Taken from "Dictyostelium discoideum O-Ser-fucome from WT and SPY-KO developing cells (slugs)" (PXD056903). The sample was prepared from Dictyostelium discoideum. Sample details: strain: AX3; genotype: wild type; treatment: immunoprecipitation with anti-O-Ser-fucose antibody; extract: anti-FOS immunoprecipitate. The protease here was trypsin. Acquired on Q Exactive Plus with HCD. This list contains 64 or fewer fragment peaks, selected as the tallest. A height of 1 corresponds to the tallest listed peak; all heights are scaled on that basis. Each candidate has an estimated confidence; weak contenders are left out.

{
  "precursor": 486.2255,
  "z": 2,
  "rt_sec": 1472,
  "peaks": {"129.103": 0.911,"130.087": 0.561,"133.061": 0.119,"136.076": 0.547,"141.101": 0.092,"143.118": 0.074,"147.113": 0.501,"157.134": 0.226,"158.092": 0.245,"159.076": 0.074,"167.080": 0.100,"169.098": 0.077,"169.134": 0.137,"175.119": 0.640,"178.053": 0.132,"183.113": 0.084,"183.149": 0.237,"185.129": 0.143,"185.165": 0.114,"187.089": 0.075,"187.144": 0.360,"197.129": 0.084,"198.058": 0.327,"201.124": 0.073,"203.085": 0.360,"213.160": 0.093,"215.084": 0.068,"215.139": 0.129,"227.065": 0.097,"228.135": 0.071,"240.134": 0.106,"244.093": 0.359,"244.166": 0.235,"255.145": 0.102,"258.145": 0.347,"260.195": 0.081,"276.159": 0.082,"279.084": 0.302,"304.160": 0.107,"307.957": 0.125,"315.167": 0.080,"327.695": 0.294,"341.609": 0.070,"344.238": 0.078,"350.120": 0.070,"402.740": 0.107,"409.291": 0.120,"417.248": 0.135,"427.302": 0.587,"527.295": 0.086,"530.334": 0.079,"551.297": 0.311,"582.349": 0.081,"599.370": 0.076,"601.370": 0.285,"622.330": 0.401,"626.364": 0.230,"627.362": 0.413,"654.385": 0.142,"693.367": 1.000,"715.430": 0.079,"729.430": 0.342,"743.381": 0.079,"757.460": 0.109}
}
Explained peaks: 158.092 y(1)-NH3 | 175.119 y(1) | 215.084 b(2)-CH4SO | 279.084 b(2) | 350.120 b(3) | 551.297 y(5) | 622.330 y(6) | 693.367 y(7)
Best match: M(ox)MAASAAFR
Estimated confidence: low, 60%
Alternatives: MM(ox)AASAAFR - very low, 35%
Species: Dictyostelium discoideum